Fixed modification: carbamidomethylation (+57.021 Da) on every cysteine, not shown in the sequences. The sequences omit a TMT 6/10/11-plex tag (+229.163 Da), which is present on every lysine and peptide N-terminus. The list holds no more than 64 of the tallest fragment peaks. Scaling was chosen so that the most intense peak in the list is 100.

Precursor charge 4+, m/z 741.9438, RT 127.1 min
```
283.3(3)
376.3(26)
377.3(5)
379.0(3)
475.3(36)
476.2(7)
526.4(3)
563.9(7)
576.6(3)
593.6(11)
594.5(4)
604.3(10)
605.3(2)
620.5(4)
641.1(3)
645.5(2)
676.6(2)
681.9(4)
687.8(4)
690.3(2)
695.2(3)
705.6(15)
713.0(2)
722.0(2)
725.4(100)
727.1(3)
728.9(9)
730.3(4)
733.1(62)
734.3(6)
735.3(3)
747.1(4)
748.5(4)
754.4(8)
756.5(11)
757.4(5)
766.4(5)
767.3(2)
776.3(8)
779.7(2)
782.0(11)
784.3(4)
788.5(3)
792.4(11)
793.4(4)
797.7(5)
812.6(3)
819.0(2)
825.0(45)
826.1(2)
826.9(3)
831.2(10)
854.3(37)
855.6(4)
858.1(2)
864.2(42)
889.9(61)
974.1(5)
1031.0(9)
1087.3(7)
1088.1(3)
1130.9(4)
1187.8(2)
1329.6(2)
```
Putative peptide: VETGILRPGQVITIAPANLSTEVK (near certain)
Mods: only the fixed ones | Elemental formula: C127[13C]8H232N32[15N]2O39 | Monoisotopic mass: 2963.7425 Da | Matched intensity: 35% | Cleavages seen: 10 of 23 | Precursor neutral mass: 2963.746 Da
Interpreted peaks:
889.9  b15²⁺
854.3  b14²⁺
475.3  y2
376.3  y1
705.6  y4
792.4  y5
604.3  y3
1031.0  b18²⁺
728.9  y12-NH3²⁺
476.2  y2 13C
1087.3  b19²⁺
377.3  y1 13C
747.1  b12²⁺
605.3  y3 13C
690.3  b11²⁺

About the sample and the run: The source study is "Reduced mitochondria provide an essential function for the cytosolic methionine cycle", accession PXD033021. Organism of origin: Paratrimastix pyriformis. The sample: material: cells; tmt channels: differential centrifugation subcellular fractions (LOPIT). Enzyme: trypsin. Peptides were fragmented with CID and the spectra were recorded on Orbitrap Fusion. Fragment tolerance: 0.5 m/z.